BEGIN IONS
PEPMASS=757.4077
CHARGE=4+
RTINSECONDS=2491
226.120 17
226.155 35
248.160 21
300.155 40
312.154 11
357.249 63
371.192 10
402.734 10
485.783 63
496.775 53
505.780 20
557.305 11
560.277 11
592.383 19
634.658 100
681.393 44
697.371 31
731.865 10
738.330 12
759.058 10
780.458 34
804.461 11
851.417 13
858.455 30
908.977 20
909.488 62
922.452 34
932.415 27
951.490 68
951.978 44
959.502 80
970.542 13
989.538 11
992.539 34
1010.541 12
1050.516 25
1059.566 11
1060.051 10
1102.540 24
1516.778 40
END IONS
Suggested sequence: TSPKPAVVETVTTAKPQQIQALM(+15.99)DEVTK
Probability correct: 99%
Not ruled out: none
Formula: C131H224N34O45S; Theoretical neutral mass: 3025.6006 Da; Precursor mass error: +0.4 ppm; Bond coverage: 14 of 27; Precursor neutral mass: 3025.602 Da
Assigned peaks: 226.120 = int(PQ), 226.155 = int(PK), 248.160 = y2+, 496.775 = b10-H2O++, 505.780 = b10++, 592.383 = int(PKPAVV), 681.393 = b7+, 738.330 = y6+, 780.458 = b8+, 804.461 = b16++, 851.417 = y7+, 858.455 = y15++, 908.977 = y16++, 909.488 = b9+, 922.452 = y8+, 959.502 = y17++, 992.539 = b10-H2O+, 1010.541 = b10+, 1050.516 = y9+, 1059.566 = y19++, 1516.778 = y13+

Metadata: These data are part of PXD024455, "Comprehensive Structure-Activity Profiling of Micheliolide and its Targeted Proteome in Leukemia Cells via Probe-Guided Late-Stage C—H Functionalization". Sample source (organism): Homo sapiens. Sample conditions: strain: M9-ENL1; material: cell lysate; extract: neutravidin pull-down with biotinylated micheliolide probe. Digestion was done with trypsin. MS/MS on Q Exactive Plus, fragmentation by HCD.